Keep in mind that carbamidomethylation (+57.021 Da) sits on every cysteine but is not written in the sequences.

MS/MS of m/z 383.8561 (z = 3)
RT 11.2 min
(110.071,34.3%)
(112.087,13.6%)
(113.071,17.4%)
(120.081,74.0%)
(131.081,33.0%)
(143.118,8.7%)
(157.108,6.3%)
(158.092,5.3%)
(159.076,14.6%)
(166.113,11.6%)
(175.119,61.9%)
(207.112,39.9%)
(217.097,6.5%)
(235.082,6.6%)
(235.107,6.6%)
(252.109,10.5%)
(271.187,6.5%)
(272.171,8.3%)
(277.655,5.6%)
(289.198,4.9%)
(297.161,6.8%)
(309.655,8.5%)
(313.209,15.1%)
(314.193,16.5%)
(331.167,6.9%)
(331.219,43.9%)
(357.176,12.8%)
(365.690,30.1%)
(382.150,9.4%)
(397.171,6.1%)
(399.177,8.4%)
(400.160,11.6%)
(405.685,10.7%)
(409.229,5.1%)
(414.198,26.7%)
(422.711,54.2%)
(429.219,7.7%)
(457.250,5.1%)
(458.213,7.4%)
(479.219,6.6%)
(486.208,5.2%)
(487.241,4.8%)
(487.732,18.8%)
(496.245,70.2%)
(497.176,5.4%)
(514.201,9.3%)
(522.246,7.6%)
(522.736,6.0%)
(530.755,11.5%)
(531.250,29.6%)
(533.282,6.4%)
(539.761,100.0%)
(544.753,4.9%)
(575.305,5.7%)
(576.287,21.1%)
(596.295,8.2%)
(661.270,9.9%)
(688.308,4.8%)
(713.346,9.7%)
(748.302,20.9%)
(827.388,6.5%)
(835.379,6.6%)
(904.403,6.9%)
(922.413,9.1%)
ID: ASFNHFDRR 0.99
PTMs: none | Theoretical neutral mass: 1148.5475 Da | Mass error: -0.9 ppm | Matched intensity: 81% | Bond coverage: 7 of 8 | Protein match: Alpha-actinin-2 (ACTN2, P35609) | Position in protein: 760-768 | Species: Homo sapiens | Measured neutral mass: 1148.546 Da | Residues the ladder does not order: F6-D7
Fragment assignments: 110.07 immonium H, 112.09 immonium R-NH3, 120.08 immonium F, 131.08 a2+, 157.11 y1-H2O+, 158.09 y1-NH3+, 159.08 b2+, 166.11 y2++, 175.12 y1+, 207.11 internal SF-CO, 217.10 internal SF-H2O, 235.11 internal SF, 252.11 internal NH, 297.16 y4++, 313.21 y2-H2O+, 314.19 y2-NH3+, 331.17 y7+++, 331.22 y2+, 357.18 y5-NH3++, 365.69 y5++, 399.18 internal FNH, 400.16 internal HFD, 414.20 y6-NH3++, 422.71 y6++, 429.22 y3-NH3+, 479.22 b8-H2O++, 486.21 internal SFNH, 487.24 y7-H2O++, 487.73 y7-NH3++, 496.25 y7++, 514.20 internal NHFD, 530.76 y8-H2O++, 531.25 y8-NH3++, 539.76 y8++, 575.31 y4-H2O+, 576.29 y4-NH3+, 713.35 y5-NH3+, 827.39 y6-NH3+

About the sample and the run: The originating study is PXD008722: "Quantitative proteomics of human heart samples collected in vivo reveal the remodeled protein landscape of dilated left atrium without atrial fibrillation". The material is from Homo sapiens. Recorded for this sample: material: right atrium biopsy; clinical group: mitral valve regurgitation; fraction: 11. The digesting enzyme was trypsin. These are HCD spectra acquired on Q Exactive.